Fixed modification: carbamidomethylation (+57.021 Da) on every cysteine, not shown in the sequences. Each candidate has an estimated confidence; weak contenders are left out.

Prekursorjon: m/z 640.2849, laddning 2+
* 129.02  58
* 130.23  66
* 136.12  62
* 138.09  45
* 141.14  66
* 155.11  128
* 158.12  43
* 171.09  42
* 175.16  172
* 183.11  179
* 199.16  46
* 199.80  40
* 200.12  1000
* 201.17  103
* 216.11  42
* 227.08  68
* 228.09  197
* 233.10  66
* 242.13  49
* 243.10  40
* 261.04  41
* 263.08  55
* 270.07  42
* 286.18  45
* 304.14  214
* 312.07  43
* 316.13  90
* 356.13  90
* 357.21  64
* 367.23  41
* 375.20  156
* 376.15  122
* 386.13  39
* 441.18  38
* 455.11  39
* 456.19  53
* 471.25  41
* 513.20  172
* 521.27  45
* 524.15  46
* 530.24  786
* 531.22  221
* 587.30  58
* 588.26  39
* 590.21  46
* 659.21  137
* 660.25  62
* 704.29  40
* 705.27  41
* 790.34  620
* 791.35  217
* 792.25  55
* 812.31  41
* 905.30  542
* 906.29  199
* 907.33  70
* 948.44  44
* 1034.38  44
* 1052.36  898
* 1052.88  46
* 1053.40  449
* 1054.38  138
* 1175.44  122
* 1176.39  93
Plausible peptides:
#1 NLFDMEPEER - 99%
Modified residues: none; Molecular formula: C54H82N14O20S; Monoisotopic mass: 1278.5551 Da; Error: +0.2 ppm; Intensity explained: 64%; Protein match: FeS assembly ATPase SufC (Tery_4356, Q10WM6); Protein positions: 85-94; Organism: Trichodesmium erythraeum; Precursor neutral mass: 1278.555 Da; Order not fixed by the main ion series: N1-L2, P7-E8
Annotation:
* 129.02  58 = unknown
* 130.23  66 = unknown
* 136.12  62 = unknown
* 138.09  45 = unknown
* 141.14  66 = unknown
* 155.11  128 = unknown
* 158.12  43 = y1-NH3
* 171.09  42 = unknown
* 175.16  172 = y1
* 183.11  179 = unknown
* 199.16  46 = unknown
* 199.80  40 = unknown
* 200.12  1000 = a2
* 201.17  103 = unknown
* 216.11  42 = unknown
* 227.08  68 = unknown
* 228.09  197 = b2
* 233.10  66 = unknown
* 242.13  49 = unknown
* 243.10  40 = unknown
* 261.04  41 = unknown
* 263.08  55 = unknown
* 270.07  42 = unknown
* 286.18  45 = y2-H2O
* 304.14  214 = y2
* 312.07  43 = unknown
* 316.13  90 = unknown
* 356.13  90 = unknown
* 357.21  64 = unknown
* 367.23  41 = unknown
* 375.20  156 = b3
* 376.15  122 = unknown
* 386.13  39 = unknown
* 441.18  38 = unknown
* 455.11  39 = unknown
* 456.19  53 = unknown
* 471.25  41 = unknown
* 513.20  172 = y4-NH3
* 521.27  45 = unknown
* 524.15  46 = unknown
* 530.24  786 = y4
* 531.22  221 = y4 iso1
* 587.30  58 = unknown
* 588.26  39 = unknown
* 590.21  46 = unknown
* 659.21  137 = y5
* 660.25  62 = y5 iso1
* 704.29  40 = unknown
* 705.27  41 = unknown
* 790.34  620 = y6
* 791.35  217 = y6 iso1
* 792.25  55 = unknown
* 812.31  41 = unknown
* 905.30  542 = y7
* 906.29  199 = y7 iso1
* 907.33  70 = unknown
* 948.44  44 = a8
* 1034.38  44 = y8-H2O
* 1052.36  898 = y8
* 1052.88  46 = unknown
* 1053.40  449 = unknown
* 1054.38  138 = unknown
* 1175.44  122 = unknown
* 1176.39  93 = unknown

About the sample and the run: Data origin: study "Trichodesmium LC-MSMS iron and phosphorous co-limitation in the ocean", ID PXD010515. Taxon: Trichodesmium erythraeum IMS101. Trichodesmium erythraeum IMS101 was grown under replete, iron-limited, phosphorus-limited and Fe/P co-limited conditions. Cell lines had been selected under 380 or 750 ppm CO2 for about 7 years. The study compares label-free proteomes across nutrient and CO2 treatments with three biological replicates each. The sample: strain: IMS101. The proteins were cleaved with trypsin. Mass spectrometer used: Orbitrap Fusion. Fragment tolerance: 0.5 m/z.